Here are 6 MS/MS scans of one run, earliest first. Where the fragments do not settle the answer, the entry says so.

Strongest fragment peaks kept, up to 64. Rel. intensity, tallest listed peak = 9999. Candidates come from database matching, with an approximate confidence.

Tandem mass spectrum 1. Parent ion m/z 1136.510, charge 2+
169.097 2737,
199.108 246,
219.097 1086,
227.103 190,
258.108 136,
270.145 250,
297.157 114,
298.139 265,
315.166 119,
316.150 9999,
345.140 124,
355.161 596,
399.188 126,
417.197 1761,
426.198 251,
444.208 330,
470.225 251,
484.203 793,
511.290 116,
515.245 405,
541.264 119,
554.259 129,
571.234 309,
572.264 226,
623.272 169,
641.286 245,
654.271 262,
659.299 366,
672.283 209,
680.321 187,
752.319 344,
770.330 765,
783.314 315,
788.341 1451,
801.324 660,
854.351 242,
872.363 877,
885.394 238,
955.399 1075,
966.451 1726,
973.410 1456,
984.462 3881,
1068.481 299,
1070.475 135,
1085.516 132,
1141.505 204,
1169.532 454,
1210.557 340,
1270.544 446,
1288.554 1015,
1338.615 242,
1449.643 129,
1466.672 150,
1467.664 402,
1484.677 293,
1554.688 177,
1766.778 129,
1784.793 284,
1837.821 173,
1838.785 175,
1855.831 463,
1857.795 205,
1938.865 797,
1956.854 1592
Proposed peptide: EGKEAGSEPVPEQESTEATPAE [favoured, 75%]
Peak labels:
m/z 169.097: int. PA
m/z 199.108: int. TP
m/z 219.097: y2
m/z 227.103: int. EP
m/z 258.108: int. EQ
m/z 270.145: int. ATP
m/z 297.157: b3-H2O
m/z 298.139: b3-NH3
m/z 315.166: b3
m/z 316.150: y3
m/z 345.140: int. QES
m/z 355.161: int. PEQ
m/z 399.188: y4-H2O
m/z 417.197: y4
m/z 426.198: b4-H2O
m/z 444.208: b4
m/z 470.225: y5-H2O
m/z 484.203: int. PEQE
m/z 515.245: b5
m/z 541.264: b11^2
m/z 554.259: b6-H2O
m/z 571.234: int. PEQES
m/z 572.264: b6
m/z 641.286: b7-H2O
m/z 659.299: b7
m/z 672.283: int. PEQEST
m/z 680.321: int. PVPEQE
m/z 770.330: b8-H2O
m/z 788.341: b8
m/z 885.394: b9
m/z 966.451: b10-H2O
m/z 984.462: b10
m/z 1210.557: b12
m/z 1270.544: y12-H2O
m/z 1288.554: y12
m/z 1338.615: b13
m/z 1449.643: b14-H2O
m/z 1466.672: y14-H2O
m/z 1467.664: b14
m/z 1484.677: y14
m/z 1554.688: b15
m/z 1766.778: b17-H2O
m/z 1784.793: b17
m/z 1837.821: b18-H2O
m/z 1838.785: b18-NH3
m/z 1855.831: b18
m/z 1938.865: b19-H2O
m/z 1956.854: b19

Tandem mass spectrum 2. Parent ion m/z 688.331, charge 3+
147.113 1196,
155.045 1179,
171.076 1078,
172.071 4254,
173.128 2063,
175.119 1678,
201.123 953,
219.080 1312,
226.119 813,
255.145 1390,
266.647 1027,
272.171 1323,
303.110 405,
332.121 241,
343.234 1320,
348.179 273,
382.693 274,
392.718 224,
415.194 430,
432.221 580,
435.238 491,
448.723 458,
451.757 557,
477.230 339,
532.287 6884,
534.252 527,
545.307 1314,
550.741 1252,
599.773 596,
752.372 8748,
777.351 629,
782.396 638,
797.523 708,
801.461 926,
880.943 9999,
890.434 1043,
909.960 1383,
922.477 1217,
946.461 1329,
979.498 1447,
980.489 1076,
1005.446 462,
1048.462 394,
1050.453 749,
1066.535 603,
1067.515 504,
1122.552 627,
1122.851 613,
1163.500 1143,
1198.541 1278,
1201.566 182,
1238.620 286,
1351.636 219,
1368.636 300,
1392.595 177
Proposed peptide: GNMPQR(+28.03)GGGGGSGGIGYPYPR [probable, 85%]
Intensity explained: 64%
Peak labels:
m/z 155.045: b2-NH3
m/z 172.071: b2
m/z 175.119: y1
m/z 226.119: int. PQ
m/z 255.145: y2-NH3
m/z 266.647: y4^2
m/z 272.171: y2
m/z 303.110: b3
m/z 348.179: y5^2
m/z 435.238: y3
m/z 532.287: y4
m/z 599.773: b14^2
m/z 752.372: y6
m/z 880.943: y18^2
m/z 922.477: y8
m/z 946.461: y19^2
m/z 979.498: y9
m/z 1066.535: y10
m/z 1198.541: b14
m/z 1351.636: y15
m/z 1368.636: b16

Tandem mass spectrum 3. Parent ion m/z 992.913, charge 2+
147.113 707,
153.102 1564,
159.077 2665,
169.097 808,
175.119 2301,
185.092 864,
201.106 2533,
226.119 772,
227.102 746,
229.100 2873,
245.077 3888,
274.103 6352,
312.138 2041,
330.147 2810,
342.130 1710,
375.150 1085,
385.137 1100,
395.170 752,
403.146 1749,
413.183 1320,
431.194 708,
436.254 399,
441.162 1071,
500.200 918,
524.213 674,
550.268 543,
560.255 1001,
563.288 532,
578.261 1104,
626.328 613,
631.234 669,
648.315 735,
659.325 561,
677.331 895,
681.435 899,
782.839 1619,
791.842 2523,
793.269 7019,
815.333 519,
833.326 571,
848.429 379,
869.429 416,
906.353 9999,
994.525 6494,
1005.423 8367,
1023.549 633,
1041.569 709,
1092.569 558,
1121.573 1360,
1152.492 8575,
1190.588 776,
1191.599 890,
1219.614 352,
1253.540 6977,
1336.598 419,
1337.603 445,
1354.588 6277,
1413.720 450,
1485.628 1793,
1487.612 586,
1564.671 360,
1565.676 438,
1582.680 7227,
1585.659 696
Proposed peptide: SADEPM(+15.99)TTFVLCNE(-18.01)CGNR [outside chance, 15%] or SADEPM(+15.99)T(-18.01)TFVLCNECGNR [outside chance, 10%] or SADEPM(+15.99)TT(-18.01)FVLCNECGNR [outside chance, 10%]
Localization is not certain.
Peak labels, taking the likeliest candidate:
m/z 159.077: b2
m/z 175.119: y1
m/z 274.103: b3
m/z 342.130: int. DEP
m/z 375.150: a4
m/z 385.137: b4-H2O
m/z 403.146: b4
m/z 500.200: b5
m/z 782.839: y14-H2O^2
m/z 791.842: y14^2
m/z 1485.628: y13
m/z 1564.671: y14-H2O
m/z 1565.676: y14-H2O M+1
m/z 1582.680: y14

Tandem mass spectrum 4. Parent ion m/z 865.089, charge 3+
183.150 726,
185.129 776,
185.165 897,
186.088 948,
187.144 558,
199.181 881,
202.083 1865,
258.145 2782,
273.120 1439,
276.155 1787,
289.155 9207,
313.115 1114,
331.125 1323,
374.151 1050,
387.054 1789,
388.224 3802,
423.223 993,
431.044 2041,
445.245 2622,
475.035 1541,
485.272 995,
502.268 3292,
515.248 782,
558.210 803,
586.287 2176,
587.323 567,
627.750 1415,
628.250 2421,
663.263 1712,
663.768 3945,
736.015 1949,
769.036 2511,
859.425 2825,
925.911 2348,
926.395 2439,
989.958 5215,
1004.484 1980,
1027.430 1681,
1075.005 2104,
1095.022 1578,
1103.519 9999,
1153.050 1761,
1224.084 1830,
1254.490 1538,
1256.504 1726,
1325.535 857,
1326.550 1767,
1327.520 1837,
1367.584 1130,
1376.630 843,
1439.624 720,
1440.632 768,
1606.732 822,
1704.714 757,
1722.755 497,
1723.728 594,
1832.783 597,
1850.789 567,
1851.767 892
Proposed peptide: (+27.99)-IFVGGIKEDTEEYNLRDYFEK [probable, 90%]
Intensity explained: 58%
Peak labels:
m/z 258.145: y2-H2O
m/z 276.155: y2
m/z 289.155: b2
m/z 388.224: b3
m/z 423.223: y3
m/z 445.245: b4
m/z 502.268: b5
m/z 586.287: y4
m/z 736.015: y18^3
m/z 769.036: y19^3
m/z 859.425: parent-NH3^3
m/z 925.911: y14^2
m/z 989.958: y15^2
m/z 1004.484: b17^2
m/z 1075.005: y17^2
m/z 1095.022: y18-NH3^2
m/z 1103.519: y18^2
m/z 1153.050: y19^2
m/z 1224.084: b20^2
m/z 1376.630: y10
m/z 1606.732: y12
m/z 1704.714: y13-NH3
m/z 1832.783: y14-H2O
m/z 1850.789: y14

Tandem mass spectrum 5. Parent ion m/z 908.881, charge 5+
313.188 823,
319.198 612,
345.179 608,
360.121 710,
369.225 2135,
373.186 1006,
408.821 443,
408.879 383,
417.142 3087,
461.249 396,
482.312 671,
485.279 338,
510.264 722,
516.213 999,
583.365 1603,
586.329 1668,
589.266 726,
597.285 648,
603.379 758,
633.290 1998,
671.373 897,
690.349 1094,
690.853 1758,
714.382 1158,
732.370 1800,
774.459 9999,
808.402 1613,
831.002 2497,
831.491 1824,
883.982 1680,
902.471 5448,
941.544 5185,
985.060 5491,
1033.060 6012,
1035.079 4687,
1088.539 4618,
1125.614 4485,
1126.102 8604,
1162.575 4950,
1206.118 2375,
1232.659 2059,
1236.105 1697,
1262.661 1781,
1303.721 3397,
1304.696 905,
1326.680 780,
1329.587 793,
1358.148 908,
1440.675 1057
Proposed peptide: MLQTDPTARPTIHELLNDEFFTSGYIPARLPITCLTIPPR at M+2 [probable, 85%]
Intensity explained: 26%
Peak labels:
m/z 369.225: y3
m/z 373.186: b3
m/z 482.312: y4
m/z 583.365: y5
m/z 589.266: b5
m/z 774.459: y14^2
m/z 831.002: y15^2
m/z 1035.079: y19^2
m/z 1088.539: b19^2
m/z 1358.148: b24^2

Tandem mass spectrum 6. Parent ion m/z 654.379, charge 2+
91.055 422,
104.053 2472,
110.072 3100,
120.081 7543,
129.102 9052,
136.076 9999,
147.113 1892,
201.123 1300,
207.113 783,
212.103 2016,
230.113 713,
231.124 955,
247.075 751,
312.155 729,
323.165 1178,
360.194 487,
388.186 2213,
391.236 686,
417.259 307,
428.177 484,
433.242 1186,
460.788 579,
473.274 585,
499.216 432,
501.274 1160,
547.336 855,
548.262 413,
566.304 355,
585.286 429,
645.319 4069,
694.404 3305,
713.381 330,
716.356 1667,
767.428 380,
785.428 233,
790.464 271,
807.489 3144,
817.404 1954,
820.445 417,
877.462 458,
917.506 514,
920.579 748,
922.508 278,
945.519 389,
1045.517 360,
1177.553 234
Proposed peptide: (-18.01)-ELYLLFRPFK [favoured, 70%]
Peak labels:
m/z 120.081: imm(F)
m/z 129.102: y1-H2O
m/z 136.076: imm(Y)
m/z 147.113: y1
m/z 207.113: b2-H2O
m/z 360.194: a3
m/z 388.186: b3
m/z 391.236: y3
m/z 417.259: int. LFR
m/z 460.788: y7^2
m/z 473.274: a4
m/z 501.274: b4
m/z 547.336: y4
m/z 694.404: y5
m/z 790.464: y6-NH3
m/z 807.489: y6
m/z 920.579: y7

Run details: Taxon: Mus musculus. Sample conditions: material: nuclear extract; extract: GFP-trap immunoprecipitate. Proteins were proteolysed with trypsin. The fragmentation method was HCD, and the measurements were made on Q Exactive HF-X.